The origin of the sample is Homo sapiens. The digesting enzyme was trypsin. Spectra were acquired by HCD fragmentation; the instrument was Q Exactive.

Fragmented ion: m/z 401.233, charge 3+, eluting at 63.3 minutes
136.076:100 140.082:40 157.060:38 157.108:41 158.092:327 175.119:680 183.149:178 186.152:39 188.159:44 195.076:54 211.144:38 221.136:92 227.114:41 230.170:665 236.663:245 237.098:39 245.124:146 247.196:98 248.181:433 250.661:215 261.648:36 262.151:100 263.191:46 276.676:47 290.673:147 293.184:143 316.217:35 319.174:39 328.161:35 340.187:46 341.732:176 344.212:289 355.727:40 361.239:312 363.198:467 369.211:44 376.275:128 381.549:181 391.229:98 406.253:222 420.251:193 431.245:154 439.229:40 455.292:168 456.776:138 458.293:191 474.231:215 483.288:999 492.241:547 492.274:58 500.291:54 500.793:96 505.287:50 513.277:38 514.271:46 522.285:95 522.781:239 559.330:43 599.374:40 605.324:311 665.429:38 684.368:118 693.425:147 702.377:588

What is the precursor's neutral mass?
1200.677 Da, i.e. (m/z − 1.00728) × 3.

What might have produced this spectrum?
1. [+229.1629]-NRPLETSR [0.99]

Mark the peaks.
175.119 → y1
262.151 → y2
363.198 → y3
492.241 → y4
605.324 → y5
702.377 → y6
344.212 → b1
250.661 → b2^2
355.727 → b4^2
420.251 → b5^2
157.108 → y1-H2O
158.092 → y1-NH3
245.124 → y2-NH3
474.231 → y4-H2O
684.368 → y6-H2O
483.288 → b2-NH3
290.673 → b3-NH3^2
693.425 → b4-NH3
505.287 → b7-H2O^2
316.217 → a1
183.149 → internal-PL-CO
211.144 → internal-PL
340.187 → internal-PLE
230.170 → intact tag

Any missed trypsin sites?
Missed cleavages: none.